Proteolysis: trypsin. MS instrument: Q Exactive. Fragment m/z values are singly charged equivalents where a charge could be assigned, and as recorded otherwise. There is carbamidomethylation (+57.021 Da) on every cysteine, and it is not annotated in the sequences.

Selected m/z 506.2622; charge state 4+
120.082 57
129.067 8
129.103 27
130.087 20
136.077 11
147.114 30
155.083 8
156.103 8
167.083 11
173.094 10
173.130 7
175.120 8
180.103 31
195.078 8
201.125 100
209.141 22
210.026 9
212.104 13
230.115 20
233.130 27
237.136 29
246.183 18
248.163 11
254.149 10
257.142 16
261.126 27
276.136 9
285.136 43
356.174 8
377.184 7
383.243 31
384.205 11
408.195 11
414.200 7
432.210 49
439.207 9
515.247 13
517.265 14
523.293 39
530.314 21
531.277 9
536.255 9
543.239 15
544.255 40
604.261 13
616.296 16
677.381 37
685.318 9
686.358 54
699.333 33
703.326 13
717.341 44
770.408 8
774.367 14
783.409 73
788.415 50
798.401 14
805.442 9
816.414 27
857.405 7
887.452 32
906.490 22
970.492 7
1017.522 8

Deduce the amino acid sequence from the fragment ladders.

Given a precursor m/z of 506.2622 and a charge of 4+, the neutral mass equals 2021.020 Da.

Stepping through the y ions from the C-terminus, beginning from water plus a proton (19.018):
y1 147.114: +128.096 = K
y2 246.183: +99.069 = V
y3 383.243: +137.060 = H
y4 530.314: +147.071 = F
y5 677.381: +147.067 = F
y6 805.442: +128.061 = Q
y7 906.490: +101.048 = T
Last y ion to MH+: 1115.54 = a gap, not read here

The b ladder begins at 1.007 (a proton) and is read from the N-terminus:
b2 261.126: +260.119 = a mass that would fit L/I + M(+15.99), or P + Y
b3 408.195: +147.069 = F
b5 616.296: +208.101 = a mass that would fit A + H
b6 717.341: +101.045 = T
b7 816.414: +99.073 = V
b8 887.452: +71.038 = A

Joining the ladders at b 887.452 and y 906.490: 229.09 = a mass that would fit Q + T

What the steps support is <gap 260.119>F<gap 208.101>TVA<gap 229.09>TQFFHVK; they leave the rest open.

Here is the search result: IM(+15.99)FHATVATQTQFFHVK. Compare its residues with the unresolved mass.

IM(+15.99) accounts for the 260.119 gap (calc. 260.119).
HA accounts for the 208.101 gap (calc. 208.096).
TQ accounts for the 229.09 gap (calc. 229.106).
Whole peptide: calculated 2021.019 Da, measured 2021.020.

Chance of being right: 99%
Peak labels:
F immonium	120.082
y1-H2O	129.103
y1-NH3	130.087
y1	147.114
internal-AT-H2O	155.083
internal-AT	173.094
internal-TV-CO	173.130
internal-TV	201.125
internal-HV-CO	209.141
internal-TQ-H2O	212.104
internal-TQ	230.115
a2	233.130
internal-HV	237.136
y2	246.183
internal-FH-CO	257.142
b2	261.126
internal-QF	276.136
internal-FH	285.136
internal-FHA	356.174
internal-TQF	377.184
y3	383.243
internal-FHV	384.205
b3	408.195
internal-FFH	432.210
y4	530.314
internal-FFHV	531.277
b5	616.296
y5	677.381
b6-H2O	699.333
b6	717.341
y6-NH3	788.415
b7-H2O	798.401
y6	805.442
b7	816.414
b8	887.452
y7	906.490
b9-H2O	970.492
y8-NH3	1017.522